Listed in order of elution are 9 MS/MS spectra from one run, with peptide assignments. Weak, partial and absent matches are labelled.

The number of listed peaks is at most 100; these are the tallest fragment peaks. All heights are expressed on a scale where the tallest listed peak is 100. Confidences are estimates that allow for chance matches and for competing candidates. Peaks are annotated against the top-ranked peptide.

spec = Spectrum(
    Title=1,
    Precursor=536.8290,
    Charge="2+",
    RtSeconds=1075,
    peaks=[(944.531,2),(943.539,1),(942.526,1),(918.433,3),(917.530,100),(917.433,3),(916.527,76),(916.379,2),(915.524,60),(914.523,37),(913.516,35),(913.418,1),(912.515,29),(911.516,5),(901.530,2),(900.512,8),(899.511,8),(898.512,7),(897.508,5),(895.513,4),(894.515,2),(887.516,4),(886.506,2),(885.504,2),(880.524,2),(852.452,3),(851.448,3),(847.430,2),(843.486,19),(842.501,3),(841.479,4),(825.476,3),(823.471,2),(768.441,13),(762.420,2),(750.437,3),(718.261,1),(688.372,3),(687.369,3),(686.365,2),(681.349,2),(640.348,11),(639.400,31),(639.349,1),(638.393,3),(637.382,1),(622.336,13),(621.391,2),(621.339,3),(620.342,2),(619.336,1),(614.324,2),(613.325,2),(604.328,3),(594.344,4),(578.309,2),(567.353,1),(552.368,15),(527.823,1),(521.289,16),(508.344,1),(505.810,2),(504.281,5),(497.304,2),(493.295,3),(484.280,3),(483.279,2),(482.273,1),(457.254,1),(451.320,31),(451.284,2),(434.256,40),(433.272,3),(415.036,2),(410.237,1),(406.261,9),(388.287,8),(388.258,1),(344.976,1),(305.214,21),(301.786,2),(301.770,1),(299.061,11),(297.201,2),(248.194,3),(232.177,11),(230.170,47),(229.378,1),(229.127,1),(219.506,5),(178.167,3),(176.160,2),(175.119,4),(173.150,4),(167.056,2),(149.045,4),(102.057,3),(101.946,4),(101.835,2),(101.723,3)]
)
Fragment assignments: none
Best hit: no confident match

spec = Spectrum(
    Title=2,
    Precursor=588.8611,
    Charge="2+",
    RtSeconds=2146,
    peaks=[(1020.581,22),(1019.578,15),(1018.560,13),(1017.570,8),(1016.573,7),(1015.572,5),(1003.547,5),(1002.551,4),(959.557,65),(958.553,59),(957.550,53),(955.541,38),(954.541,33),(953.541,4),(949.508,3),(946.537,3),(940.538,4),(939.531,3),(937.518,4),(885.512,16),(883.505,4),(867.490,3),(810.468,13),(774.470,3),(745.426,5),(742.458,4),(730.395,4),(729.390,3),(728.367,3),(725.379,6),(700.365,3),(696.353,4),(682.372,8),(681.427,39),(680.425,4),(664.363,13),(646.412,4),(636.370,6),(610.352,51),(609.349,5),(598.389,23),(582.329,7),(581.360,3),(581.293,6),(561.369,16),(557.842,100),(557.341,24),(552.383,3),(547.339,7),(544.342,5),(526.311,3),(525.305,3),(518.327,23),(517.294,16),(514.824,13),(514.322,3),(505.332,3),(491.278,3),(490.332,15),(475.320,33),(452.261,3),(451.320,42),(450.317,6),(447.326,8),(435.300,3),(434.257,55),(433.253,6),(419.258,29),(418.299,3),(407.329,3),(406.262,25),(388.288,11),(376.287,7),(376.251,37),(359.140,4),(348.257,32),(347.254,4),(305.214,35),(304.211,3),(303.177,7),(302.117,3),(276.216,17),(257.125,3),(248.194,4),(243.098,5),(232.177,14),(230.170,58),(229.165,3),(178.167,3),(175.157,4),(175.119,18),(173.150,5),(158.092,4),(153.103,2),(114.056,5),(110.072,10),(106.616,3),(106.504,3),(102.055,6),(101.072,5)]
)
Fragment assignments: none
Best hit: no peptide assigned

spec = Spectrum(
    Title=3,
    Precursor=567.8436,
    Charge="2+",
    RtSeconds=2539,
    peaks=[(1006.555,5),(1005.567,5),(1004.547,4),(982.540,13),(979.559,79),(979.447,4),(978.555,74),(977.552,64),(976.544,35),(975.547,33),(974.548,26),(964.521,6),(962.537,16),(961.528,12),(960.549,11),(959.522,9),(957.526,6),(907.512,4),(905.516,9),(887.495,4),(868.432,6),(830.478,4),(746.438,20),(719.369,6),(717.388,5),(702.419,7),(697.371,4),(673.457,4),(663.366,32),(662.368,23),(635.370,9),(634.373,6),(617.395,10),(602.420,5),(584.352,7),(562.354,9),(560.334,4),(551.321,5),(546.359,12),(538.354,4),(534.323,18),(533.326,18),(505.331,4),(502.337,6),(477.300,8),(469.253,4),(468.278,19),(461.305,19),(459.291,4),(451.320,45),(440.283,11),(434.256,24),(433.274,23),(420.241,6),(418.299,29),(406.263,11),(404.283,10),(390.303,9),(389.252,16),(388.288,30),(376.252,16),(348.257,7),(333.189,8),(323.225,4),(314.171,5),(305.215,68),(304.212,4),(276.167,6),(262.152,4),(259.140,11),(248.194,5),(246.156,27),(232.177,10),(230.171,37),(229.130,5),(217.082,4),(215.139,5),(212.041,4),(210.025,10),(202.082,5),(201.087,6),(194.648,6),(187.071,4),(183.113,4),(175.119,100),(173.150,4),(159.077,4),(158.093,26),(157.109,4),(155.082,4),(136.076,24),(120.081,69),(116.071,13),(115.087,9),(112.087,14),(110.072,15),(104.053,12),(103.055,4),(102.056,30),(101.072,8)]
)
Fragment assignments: 101.07 [imm Q] | 102.06 [imm E] | 112.09 [imm R-NH3] | 157.11 [y1-H2O] | 158.09 [y1-NH3] | 175.12 [y1] | 259.14 [y2-NH3] | 276.17 [y2] | 305.22 [intact tag] | 389.25 [y3] | 433.27 [b1] | 546.36 [b2] | 617.40 [b3] | 702.42 [y6] | 746.44 [b4]
Best hit: [+304.2071]-QIAELTR - 0.75

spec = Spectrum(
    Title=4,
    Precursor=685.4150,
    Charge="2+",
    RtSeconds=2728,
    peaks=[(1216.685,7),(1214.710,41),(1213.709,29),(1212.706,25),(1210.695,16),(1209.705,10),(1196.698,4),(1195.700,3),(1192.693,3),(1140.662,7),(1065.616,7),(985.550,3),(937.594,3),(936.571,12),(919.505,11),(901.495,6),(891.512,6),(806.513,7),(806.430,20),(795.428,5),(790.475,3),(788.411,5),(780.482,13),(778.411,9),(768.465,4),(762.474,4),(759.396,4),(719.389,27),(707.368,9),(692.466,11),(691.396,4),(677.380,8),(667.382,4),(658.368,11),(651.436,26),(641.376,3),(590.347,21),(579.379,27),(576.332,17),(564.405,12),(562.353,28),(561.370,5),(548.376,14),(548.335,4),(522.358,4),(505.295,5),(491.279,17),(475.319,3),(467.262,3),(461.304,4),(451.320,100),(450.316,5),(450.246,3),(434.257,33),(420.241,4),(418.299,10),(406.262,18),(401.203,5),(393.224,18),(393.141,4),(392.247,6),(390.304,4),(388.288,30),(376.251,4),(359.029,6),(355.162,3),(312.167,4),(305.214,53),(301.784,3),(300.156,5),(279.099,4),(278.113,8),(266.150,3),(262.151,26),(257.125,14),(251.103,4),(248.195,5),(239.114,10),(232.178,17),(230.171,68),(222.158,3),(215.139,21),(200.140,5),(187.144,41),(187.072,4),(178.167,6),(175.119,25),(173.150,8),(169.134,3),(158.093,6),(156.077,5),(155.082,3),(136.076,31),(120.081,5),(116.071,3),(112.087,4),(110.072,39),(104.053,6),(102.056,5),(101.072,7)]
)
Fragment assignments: 102.06 [imm E] | 305.21 [intact tag] | 406.26 [a1] | 434.26 [b1] | 451.32 [y1] | 491.28 [b2] | 562.35 [a3] | 564.41 [y2] | 590.35 [b3] | 651.44 [y3] | 691.40 [a4] | 719.39 [b4] | 762.47 [y4-H2O] | 780.48 [y4] | 788.41 [b5-H2O] | 806.43 [b5] | 891.51 [a6] | 901.50 [b6-H2O] | 919.51 [b6] | 936.57 [y6]
Best hit: [+304.2071]-EGVESLK[+304.2071] - 0.90
Elemental formula: C48[13C]14H106N10[15N]4O19 | Theoretical neutral mass: 1368.8110 Da | Bond coverage: 6 of 6 | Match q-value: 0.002 | Residues the ladder does not order: none

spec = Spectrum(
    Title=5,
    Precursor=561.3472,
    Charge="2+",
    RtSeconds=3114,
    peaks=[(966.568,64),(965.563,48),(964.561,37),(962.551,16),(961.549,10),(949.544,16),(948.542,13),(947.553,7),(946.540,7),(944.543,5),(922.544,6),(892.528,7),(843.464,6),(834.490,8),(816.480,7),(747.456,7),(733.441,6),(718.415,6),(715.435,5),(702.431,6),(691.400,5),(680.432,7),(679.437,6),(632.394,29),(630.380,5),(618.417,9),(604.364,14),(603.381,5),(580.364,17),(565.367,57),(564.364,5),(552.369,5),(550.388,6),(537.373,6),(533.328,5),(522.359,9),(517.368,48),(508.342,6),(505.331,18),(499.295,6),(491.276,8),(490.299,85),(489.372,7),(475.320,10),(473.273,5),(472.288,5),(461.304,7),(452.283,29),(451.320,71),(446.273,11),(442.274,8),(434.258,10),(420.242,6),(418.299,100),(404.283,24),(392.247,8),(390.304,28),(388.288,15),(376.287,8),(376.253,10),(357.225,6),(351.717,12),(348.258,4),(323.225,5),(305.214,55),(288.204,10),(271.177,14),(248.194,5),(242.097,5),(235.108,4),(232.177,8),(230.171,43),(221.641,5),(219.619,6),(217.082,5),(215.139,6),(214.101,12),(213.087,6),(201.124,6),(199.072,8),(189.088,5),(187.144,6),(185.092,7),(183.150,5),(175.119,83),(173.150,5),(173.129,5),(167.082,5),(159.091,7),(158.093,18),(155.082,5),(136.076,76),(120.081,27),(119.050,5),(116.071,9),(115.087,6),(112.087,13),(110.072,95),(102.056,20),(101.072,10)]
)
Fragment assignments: 112.09 [imm R-NH3] | 158.09 [y1-NH3] | 175.12 [y1] | 271.18 [y2-NH3] | 288.20 [y2] | 305.21 [intact tag] | 376.29 [a1] | 404.28 [b1] | 472.29 [y4-H2O] | 473.27 [y4-NH3] | 489.37 [a2] | 490.30 [y4] | 517.37 [b2] | 632.39 [b3] | 715.44 [b4-H2O] | 718.42 [y6] | 733.44 [b4] | 816.48 [b5-H2O] | 834.49 [b5]
Best hit: [+304.2071]-VLDTTLR - 0.75

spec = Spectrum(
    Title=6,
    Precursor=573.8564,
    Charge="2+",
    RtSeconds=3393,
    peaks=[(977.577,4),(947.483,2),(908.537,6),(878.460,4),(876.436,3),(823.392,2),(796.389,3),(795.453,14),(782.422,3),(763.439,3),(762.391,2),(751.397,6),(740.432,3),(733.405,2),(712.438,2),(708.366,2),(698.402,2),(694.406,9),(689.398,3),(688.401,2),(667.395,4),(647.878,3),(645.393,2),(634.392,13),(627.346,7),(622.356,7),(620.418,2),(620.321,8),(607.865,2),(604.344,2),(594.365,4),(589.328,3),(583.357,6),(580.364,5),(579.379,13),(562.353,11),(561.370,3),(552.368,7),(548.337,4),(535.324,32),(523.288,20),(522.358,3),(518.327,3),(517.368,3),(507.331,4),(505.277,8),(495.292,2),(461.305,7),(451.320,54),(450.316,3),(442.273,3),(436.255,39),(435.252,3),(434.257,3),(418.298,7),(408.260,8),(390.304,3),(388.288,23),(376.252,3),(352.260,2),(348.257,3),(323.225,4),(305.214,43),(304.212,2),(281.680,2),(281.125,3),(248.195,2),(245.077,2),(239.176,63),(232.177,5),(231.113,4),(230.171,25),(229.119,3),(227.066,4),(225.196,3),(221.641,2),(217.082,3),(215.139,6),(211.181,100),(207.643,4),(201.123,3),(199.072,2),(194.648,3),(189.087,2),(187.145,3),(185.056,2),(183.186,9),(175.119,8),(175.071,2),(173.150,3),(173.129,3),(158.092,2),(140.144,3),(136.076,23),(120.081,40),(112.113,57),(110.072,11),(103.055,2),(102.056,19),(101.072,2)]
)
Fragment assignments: none
Best hit: no peptide assigned

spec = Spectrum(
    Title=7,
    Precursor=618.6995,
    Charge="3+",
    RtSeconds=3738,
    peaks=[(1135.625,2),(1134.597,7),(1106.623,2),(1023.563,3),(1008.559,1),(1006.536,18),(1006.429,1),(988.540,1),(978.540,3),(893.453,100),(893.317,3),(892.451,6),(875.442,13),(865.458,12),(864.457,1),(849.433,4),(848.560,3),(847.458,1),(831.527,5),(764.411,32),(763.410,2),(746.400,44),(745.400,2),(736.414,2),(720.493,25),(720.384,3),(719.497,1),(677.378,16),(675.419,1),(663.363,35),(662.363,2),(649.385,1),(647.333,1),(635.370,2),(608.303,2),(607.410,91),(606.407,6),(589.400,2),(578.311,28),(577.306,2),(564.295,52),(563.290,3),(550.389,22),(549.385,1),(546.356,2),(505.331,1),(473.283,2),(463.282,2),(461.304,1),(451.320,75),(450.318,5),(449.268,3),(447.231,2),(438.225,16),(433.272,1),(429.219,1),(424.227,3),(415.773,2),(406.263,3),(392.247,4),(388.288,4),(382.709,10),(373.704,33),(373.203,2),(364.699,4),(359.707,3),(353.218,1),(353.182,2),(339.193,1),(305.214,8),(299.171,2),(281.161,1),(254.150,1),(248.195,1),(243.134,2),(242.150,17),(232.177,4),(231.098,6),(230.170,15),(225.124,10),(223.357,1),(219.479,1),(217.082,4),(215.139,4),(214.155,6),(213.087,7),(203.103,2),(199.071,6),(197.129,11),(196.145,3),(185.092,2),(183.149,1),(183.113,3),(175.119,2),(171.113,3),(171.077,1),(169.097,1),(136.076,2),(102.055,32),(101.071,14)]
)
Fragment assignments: 101.07 [imm Q] | 102.06 [imm E] | 171.11 [IG internal] | 199.07 [SE-H2O internal] | 214.16 [LQ-CO internal] | 215.14 [EL-CO internal] | 217.08 [SE internal] | 225.12 [EL-H2O internal] | 242.15 [LQ internal] | 243.13 [EL internal] | 299.17 [QIG internal] | 305.21 [intact tag] | 406.26 [b1] | 451.32 [y1] | 463.28 [b2] | 550.39 [y2] | 578.31 [b3] | 589.40 [y3-H2O] | 607.41 [y3] | 649.39 [a4] | 677.38 [b4] | 720.49 [y4] | 736.41 [a5] | 746.40 [b5-H2O] | 764.41 [b5] | 831.53 [y5-NH3] | 848.56 [y5] | 865.46 [a6] | 875.44 [b6-H2O] | 893.45 [b6] | 978.54 [a7] | 1006.54 [b7] | 1134.60 [b8]
Best hit: [+304.2071]-TGDVSELQIGVK[+304.2071] - 0.50 or [+304.2071]-SGDVTELQIGVK[+304.2071] - 0.40
Another sequence also explains some of the peaks.

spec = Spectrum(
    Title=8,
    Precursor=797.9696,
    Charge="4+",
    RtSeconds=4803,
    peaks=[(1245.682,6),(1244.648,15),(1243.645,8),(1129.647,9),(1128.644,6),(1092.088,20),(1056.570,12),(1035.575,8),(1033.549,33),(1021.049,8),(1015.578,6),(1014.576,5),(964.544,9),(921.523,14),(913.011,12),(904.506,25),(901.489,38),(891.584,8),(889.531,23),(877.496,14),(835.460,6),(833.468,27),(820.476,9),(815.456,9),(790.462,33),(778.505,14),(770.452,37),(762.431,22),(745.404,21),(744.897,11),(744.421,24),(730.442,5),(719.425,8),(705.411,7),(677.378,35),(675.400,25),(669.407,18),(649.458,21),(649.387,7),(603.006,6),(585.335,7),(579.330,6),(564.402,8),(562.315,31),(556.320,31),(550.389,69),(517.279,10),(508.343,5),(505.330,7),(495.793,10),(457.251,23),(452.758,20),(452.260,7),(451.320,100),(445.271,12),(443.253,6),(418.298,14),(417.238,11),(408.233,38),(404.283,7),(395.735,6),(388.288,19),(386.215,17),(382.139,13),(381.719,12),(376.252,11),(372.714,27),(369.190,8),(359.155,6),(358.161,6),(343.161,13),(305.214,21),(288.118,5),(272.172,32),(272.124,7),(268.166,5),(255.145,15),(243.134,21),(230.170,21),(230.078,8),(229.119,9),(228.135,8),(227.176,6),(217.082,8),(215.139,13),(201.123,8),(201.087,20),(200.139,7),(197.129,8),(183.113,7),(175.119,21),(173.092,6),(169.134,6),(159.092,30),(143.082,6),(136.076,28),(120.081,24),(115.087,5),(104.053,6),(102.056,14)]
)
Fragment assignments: 102.06 [imm E] | 104.05 [imm M] | 305.21 [intact tag] | 418.30 [b1] | 451.32 [y1] | 649.39 [a4] | 677.38 [b4] | 790.46 [b5] | 877.50 [b6]
Best hit: [+304.2071]-LGDSLSSM[+15.9949]IQVTK[+304.2071]ELRLIEK[+304.2071] - 0.60
Probably co-isolated: [+304.2071]-AGELSAAEIDNLMTIVANPR (3+, m/z 797.10): 175.12 [y1] | 272.17 [y2] | 386.22 [y3] | 457.25 [y4] | 556.32 [y5] | 562.32 [b3] | 669.41 [y6] | 675.40 [b4] | 762.43 [b5] | 770.45 [y7] | 833.47 [b6] | 901.49 [y8] | 904.51 [b7] | 1014.58 [y9] | 1033.55 [b8] | 1243.65 [y11]

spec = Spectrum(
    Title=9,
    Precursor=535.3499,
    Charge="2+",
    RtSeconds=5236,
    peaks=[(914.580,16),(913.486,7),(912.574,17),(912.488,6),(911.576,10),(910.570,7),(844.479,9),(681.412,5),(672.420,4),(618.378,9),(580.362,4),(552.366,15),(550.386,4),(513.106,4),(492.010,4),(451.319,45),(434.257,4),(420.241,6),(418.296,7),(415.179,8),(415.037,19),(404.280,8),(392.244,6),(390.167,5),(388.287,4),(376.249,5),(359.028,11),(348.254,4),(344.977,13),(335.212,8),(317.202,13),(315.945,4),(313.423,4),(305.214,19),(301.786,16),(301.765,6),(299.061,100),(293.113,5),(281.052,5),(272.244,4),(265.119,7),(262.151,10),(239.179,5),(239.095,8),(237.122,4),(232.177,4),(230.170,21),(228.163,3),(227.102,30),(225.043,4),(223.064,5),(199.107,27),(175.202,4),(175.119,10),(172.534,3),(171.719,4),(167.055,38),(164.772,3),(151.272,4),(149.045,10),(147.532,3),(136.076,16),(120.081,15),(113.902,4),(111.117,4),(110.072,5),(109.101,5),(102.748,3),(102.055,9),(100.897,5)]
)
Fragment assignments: none
Best hit: no reliable match

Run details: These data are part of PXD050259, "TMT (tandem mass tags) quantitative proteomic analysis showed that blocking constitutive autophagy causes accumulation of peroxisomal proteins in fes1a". The sample was taken from Arabidopsis thaliana. The sample: material: seedlings; medium: MS solid medium. Protein digestion was performed with trypsin. Tandem mass spectra were obtained on Q Exactive HF by means of HCD fragmentation.